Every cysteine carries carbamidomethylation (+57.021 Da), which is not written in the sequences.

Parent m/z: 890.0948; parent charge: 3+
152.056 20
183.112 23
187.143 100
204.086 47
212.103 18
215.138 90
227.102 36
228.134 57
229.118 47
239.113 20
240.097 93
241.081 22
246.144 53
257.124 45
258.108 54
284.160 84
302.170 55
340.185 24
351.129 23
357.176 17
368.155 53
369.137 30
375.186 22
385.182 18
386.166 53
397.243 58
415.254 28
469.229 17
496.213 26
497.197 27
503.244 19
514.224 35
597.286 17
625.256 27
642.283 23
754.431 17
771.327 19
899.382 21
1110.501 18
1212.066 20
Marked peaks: 187.143 is a2 | 215.138 is b2 | 228.134 is y2-H2O | 229.118 is y2-NH3 | 246.144 is y2 | 284.160 is b3-H2O | 302.170 is b3 | 340.185 is int(LPE) | 357.176 is y3-H2O | 368.155 is int(EQQ-H2O) | 375.186 is y3 | 385.182 is int(QQQ) | 386.166 is int(EQQ) | 397.243 is b4-H2O | 415.254 is b4 | 469.229 is int(PELE) | 503.244 is y4 | 514.224 is int(EQQQ) | 597.286 is int(PELEQ) | 754.431 is b7
Peptide call: TLSLPELEQQQEQQQEQQQEQV
Probability correct: 0.90
PTMs: none; Elemental formula: C110H178N32O45; Theoretical neutral mass: 2667.2624 Da; Mass error: +0.1 ppm; Explained intensity: 59%

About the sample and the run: The proteins were cleaved with trypsin. Ion dissociation was performed by HCD.